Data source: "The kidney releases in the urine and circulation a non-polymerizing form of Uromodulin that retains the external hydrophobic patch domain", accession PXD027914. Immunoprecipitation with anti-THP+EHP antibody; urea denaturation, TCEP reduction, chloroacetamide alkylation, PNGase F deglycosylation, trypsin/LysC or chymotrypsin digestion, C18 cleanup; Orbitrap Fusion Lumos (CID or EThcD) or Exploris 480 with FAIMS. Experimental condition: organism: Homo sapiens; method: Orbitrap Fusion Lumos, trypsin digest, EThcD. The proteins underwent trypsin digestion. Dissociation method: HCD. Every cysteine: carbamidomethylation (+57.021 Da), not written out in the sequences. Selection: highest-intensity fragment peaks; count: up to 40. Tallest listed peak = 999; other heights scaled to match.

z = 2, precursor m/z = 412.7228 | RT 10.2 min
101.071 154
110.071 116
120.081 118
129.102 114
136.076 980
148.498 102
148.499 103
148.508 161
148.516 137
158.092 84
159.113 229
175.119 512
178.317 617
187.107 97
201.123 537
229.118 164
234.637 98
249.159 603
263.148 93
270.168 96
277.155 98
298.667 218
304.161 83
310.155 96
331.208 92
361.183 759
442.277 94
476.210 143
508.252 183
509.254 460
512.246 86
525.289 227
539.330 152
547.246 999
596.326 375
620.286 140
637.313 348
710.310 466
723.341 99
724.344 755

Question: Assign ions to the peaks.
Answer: y1 at 175.119 | y3 at 331.208 | y4++ at 234.637 | y5 at 525.289 | y5++ at 263.148 | y6 at 596.326 | y6++ at 298.667 | b2 at 229.118 | y1-NH3 at 158.092 | a2 at 201.123 | immonium H at 110.071

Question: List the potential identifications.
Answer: {"DLAGHVGR": "98%"}

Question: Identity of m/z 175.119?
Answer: The peak at m/z 175.119 is y1: the last residue (R), charge 1+.